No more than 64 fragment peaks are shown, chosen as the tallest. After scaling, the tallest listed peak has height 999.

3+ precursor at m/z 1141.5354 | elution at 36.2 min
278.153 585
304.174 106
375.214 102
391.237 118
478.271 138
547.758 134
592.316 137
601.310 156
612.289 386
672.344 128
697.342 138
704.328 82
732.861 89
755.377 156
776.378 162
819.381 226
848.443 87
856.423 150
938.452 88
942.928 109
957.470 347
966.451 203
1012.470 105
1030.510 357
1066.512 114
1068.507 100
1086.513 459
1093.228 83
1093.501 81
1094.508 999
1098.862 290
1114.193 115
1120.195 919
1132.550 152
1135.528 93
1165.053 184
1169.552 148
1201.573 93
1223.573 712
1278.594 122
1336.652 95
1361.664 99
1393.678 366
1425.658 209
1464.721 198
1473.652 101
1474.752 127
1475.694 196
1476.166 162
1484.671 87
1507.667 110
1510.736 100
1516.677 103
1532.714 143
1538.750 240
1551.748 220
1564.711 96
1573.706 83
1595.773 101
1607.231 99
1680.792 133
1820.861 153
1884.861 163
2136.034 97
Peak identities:
ion	m/z
y2+	278.153
y3+	391.237
y4+	478.271
y5+	592.316
y6+	755.377
y7+	856.423
y8+	957.470
y9+	1086.513
y10+	1223.573
y10++	612.289
y11+	1336.652
y12+	1393.678
y12++	697.342
y13+	1464.721
y13++	732.861
y14+	1551.748
y14++	776.378
y15+	1680.792
y17+	1884.861
y17++	942.928
y21++	1165.053
y26++	1476.166
b2+	304.174
b3+	375.214
b5+	601.310
b6+	672.344
b7+	819.381
b8+	966.451
b9+	1094.508
b9++	547.758
b11+	1278.594
b12+	1425.658
b13+	1538.750
b14+	1595.773
b27++	1516.677
y9-H2O+	1068.507
b9-CH4SO+	1030.510
b12-CH4SO+	1361.664
b12-H2O++	704.328
b13-CH4SO+	1474.752
b20-CH4SO+	2136.034
b27-H2O++	1507.667
b28-NH3++	1564.711
a8+	938.452
a9+	1066.512
p-CH4SO+++	1120.195
p-H2O+++	1135.528
Peptide candidates: {"FRAPEAM(ox)FQPSFLGM(ox)ESAGIHETTYNSIMK": "near certain, 99%"}
Modified residues: oxidation on M7 and oxidation on M15 | Chemical formula: C151H228N38O47S3 | Precursor mass error: +1.8 ppm | Bond coverage: 26 of 29

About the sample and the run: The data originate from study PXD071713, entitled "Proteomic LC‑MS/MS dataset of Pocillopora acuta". The sample was prepared from Pocillopora acuta. Conditions of this sample: material: whole larvae (pool of 10); time: planula larva. The protease here was trypsin. Instrument: Q Exactive HF; fragmentation: HCD.